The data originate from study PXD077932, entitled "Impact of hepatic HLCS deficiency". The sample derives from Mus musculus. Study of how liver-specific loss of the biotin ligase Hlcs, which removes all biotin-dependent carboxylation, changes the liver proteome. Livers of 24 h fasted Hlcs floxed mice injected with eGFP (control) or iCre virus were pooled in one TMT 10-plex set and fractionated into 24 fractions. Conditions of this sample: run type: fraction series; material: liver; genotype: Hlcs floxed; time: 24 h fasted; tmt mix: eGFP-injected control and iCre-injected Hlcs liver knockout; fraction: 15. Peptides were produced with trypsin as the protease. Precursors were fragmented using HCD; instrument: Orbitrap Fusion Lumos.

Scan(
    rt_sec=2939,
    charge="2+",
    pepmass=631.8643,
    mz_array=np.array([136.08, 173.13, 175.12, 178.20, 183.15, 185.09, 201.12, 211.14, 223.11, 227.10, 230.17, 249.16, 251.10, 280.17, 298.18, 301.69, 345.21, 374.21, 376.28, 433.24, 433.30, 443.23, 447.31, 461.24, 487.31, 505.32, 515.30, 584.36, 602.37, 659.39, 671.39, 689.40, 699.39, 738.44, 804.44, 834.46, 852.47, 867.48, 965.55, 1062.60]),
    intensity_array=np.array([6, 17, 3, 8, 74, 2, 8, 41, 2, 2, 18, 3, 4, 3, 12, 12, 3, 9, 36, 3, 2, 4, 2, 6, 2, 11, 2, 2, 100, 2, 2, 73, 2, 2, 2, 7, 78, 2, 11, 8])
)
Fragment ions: 376.28 y1 +K(+229.16), 505.32 y2 +E, 602.37 y3 +P, 689.40 y4 +S, 345.21 y4^2+, 852.47 y5 +Y, 965.55 y6 +I, 1062.60 y7 +P, 201.12 b2 +SL, 298.18 b3 +P, 487.31 y2-H2O, 584.36 y3-H2O, 671.39 y4-H2O, 834.46 y5-H2O, 280.17 b3-H2O, 173.13 a2, 183.15 int LP-CO, 185.09 int SP, 211.14 int LP, 223.11 int YS-CO, 227.10 int PE, 251.10 int YS, 374.21 int PIY, 461.24 int PIYS, 136.08 imm Y, 230.17 intact tag
Likeliest peptide: SLPIYSPEK(+229.16)
Confidence: 99%
Other possibilities: none found
Chemical formula: C56[13C]4H96N11[15N]O17
Calculated mass: 1261.7121 Da
Error: +1.5 ppm
Share of listed intensity explained: 92%
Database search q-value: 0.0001
Protein match: Unconventional myosin-Ib (Myo1b, P46735)
Position in protein: 60-68
Species: Mus musculus
Neutral mass: 1261.714 Da
Residues whose order the peaks leave open: S1-L2